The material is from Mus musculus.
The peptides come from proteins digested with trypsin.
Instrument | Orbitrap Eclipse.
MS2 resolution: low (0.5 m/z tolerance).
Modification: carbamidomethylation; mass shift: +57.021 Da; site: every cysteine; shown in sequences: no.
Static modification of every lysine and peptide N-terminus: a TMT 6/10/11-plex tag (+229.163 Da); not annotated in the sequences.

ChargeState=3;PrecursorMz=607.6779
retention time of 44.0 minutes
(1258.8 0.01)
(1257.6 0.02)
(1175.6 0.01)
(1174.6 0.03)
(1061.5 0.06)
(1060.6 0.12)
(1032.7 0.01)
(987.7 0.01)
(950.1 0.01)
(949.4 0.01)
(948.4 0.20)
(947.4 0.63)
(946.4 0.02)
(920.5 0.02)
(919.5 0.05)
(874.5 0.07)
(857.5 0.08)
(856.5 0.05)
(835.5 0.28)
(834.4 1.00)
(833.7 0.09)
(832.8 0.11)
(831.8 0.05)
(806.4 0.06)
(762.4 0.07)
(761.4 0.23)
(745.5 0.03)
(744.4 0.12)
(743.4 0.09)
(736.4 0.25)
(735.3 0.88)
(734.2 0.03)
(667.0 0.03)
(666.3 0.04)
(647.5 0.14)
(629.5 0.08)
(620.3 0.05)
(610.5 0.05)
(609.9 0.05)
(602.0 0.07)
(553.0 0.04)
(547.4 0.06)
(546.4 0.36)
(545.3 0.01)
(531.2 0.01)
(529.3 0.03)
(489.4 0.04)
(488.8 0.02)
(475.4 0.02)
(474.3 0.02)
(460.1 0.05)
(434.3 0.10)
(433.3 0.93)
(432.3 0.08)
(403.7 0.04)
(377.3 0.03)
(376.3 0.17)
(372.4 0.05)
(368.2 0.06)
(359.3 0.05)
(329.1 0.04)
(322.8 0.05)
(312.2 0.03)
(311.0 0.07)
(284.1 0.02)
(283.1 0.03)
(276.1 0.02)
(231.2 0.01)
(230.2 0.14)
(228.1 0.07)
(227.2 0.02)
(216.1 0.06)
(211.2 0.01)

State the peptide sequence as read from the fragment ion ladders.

Charge 3+ and m/z 607.6779 put the neutral mass of the precursor at 1820.012 Da.

Start at 19.018 (water plus a proton) and follow the y series from the C-terminus:
y1 376.3: +357.3 = K(+229.16)
y2 433.3: +57.0 = G
y3 546.4: +113.1 = L/I
y4 647.5: +101.1 = T
y5 761.4: +113.9 = N
y6 874.5: +113.1 = L/I
y7 987.7: +113.2 = L/I
MH+ exceeds the last y ion by 833.3, corresponding to unidentified residues

The b ladder begins at 1.007 (a proton) and is read from the N-terminus:
b? 620.3: +619.3 = unidentified residues
b? 735.3: +115.0 = D
b? 834.4: +99.1 = V
b? 947.4: +113.0 = L/I
b? 1060.6: +113.2 = L/I
b? 1174.6: +114.0 = N

From these steps alone: [gap 619.3]DVLLNTLGK. L = Leu or Ile.

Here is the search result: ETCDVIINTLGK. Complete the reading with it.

619.3 Da is (+229.16)-ETC(+57.02), whose residues add up to 619.284.
The peptide's calculated mass is 1820.012 Da.

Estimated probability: 99%
What each peak is:
* 376.3 = y1
* 433.3 = y2
* 546.4 = y3
* 647.5 = y4
* 761.4 = y5
* 874.5 = y6
* 987.7 = y7
* 620.3 = b3
* 735.3 = b4
* 834.4 = b5
* 947.4 = b6
* 1060.6 = b7
* 1174.6 = b8
* 743.4 = y5-H2O
* 744.4 = y5-NH3
* 857.5 = y6-NH3
* 432.3 = a2
* 806.4 = a5
* 377.3 = y1 isotope
* 434.3 = y2 isotope
* 547.4 = y3 isotope
* 736.4 = b4 isotope
* 745.5 = y5-NH3 isotope
* 762.4 = y5 isotope
* 835.5 = b5 isotope
* 948.4 = b6 isotope
* 1061.5 = b7 isotope
* 1175.6 = b8 isotope